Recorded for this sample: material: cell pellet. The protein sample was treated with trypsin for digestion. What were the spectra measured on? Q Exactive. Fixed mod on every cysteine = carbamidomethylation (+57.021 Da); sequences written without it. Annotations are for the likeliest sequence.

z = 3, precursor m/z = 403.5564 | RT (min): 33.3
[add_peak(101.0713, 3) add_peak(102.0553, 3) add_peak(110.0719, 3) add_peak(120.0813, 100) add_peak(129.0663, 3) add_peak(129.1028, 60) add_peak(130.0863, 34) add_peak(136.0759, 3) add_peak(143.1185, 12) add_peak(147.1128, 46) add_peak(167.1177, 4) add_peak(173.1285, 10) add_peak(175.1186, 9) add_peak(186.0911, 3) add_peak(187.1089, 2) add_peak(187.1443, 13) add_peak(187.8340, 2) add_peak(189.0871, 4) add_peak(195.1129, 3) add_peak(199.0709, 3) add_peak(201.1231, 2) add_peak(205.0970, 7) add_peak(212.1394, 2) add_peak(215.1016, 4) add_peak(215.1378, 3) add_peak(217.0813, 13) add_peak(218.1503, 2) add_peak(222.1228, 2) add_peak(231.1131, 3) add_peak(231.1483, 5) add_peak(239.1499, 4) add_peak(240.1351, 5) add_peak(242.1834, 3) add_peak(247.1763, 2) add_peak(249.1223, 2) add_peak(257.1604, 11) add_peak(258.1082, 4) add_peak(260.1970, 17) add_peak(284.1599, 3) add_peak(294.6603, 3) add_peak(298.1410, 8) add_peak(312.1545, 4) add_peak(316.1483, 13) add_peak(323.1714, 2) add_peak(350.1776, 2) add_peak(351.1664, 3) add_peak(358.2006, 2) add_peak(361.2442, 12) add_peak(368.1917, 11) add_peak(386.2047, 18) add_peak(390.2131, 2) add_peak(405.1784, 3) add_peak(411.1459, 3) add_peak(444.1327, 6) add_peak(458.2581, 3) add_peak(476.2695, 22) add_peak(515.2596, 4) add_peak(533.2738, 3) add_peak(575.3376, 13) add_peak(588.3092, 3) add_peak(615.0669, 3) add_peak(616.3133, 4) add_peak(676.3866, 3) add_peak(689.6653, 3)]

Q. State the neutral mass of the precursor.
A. 1207.647 Da, which is the difference m/z − 1.00728 multiplied by 3.

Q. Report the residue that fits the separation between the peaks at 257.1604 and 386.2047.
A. A difference of 129.0443 is observed; it matches glutamate (E), residue mass 129.0426.

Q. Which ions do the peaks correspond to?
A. 147.1128 y1, 260.1970 y2, 361.2442 y3, 476.2695 y4, 575.3376 y5, 676.3866 y6, 257.1604 b2, 386.2047 b3, 533.2738 b4, 129.1028 y1-H2O, 130.0863 y1-NH3, 458.2581 y4-H2O, 239.1499 b2-H2O, 240.1351 b2-NH3, 368.1917 b3-H2O, 515.2596 b4-H2O, 616.3133 b5-H2O, 173.1285 int TV-CO, 187.1089 int VD-CO, 187.1443 int TI-CO, 189.0871 int DT-CO, 199.0709 int DT-H2O, 201.1231 int TV, 215.1016 int VD, 215.1378 int TI, 217.0813 int DT, 231.1131 int FT-H2O, 249.1223 int FT, 258.1082 int QE, 298.1410 int TVD-H2O, 316.1483 int TVD, 405.1784 int QEF, 101.0713 imm. Q, 102.0553 imm. E, 120.0813 imm. F

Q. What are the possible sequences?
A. KQEFTVDTIK (firm, 99%)

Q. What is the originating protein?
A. Uncharacterized protein (FUT82_00265, A0AAE6IRW9, Treponema phagedenis), residues 209 to 218 (other genes whose proteins hold it: 1).

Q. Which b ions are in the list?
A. b2, b3 and b4.

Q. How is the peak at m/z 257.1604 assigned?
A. The peak at m/z 257.1604 comes from b2, that is, the first 2 residues (KQ), charge 1+.

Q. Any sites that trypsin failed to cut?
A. The enzyme failed to cut after K1, giving a count of 1.